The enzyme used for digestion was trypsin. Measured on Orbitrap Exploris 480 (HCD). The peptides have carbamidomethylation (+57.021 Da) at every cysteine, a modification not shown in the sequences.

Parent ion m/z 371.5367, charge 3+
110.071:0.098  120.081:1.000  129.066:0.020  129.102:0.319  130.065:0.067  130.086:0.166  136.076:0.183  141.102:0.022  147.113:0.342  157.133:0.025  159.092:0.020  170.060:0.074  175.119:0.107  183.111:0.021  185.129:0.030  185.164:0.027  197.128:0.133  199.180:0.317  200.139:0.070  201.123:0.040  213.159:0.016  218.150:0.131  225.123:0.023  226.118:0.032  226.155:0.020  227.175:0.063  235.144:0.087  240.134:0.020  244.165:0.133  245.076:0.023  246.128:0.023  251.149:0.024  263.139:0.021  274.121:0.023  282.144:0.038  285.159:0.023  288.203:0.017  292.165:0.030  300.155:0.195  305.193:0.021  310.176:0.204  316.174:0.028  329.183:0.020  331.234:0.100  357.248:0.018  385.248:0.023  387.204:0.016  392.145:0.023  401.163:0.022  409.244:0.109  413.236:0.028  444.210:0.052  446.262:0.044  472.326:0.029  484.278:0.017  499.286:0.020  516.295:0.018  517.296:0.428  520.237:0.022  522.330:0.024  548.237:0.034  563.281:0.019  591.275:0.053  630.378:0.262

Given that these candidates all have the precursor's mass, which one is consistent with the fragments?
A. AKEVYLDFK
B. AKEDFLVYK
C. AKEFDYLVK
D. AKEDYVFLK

Candidate B: AKEDFLVYK. b and y ion matches: 3 for A, 8 for B, 5 for C and 4 for D.

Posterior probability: 0.99
Fragment annotation:
147.11,y1
310.18,y2
409.24,y3
522.33,y4
200.14,b2
329.18,b3
444.21,b4
591.28,b5
129.10,y1-H2O
130.09,y1-NH3
292.17,y2-H2O
183.11,b2-NH3
563.28,a5
392.15,int. EDF
520.24,int. KEDF
120.08,Imm-F
136.08,Imm-Y